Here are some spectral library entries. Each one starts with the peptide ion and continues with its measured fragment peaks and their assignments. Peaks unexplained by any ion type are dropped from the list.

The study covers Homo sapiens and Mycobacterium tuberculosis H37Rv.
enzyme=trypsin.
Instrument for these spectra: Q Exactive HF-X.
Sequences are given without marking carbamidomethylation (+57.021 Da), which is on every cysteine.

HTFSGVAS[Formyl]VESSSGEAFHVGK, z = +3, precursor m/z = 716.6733
<pre>
110.0720 (int. 100.0) H immonium
629.3070 (int. 54.4) b6
120.0810 (int. 48.2) F immonium
102.0550 (int. 42.4) E immonium
440.2620 (int. 39.4) y4
844.4320 (int. 39.1) y8
931.4640 (int. 37.8) y9
239.1140 (int. 36.9) b2
1105.5280 (int. 36.2) y11
130.0858 (int. 34.0) y1-NH3
700.3420 (int. 33.1) b7
204.1340 (int. 32.7) y2
1018.4960 (int. 29.5) y10
530.2360 (int. 26.5) b5
658.3649 (int. 25.2) y6
815.3680 (int. 22.6) b8
350.6740 (int. 20.0) b7²⁺
587.3300 (int. 18.5) y5
237.1342 (int. 17.4) int HV
751.3530 (int. 16.5) y15-H2O²⁺
611.2950 (int. 16.3) b6-H2O
1043.4800 (int. 15.6) b10
914.4440 (int. 15.4) b9
1234.5710 (int. 14.9) y12
229.1165 (int. 13.7) int VE
285.1372 (int. 13.6) int FH
601.3052 (int. 12.3) a6
682.3330 (int. 10.5) b7-H2O
408.1905 (int. 10.3) b8²⁺
896.4240 (int. 10.3) b9-H2O
</pre>
Certainty: 0.90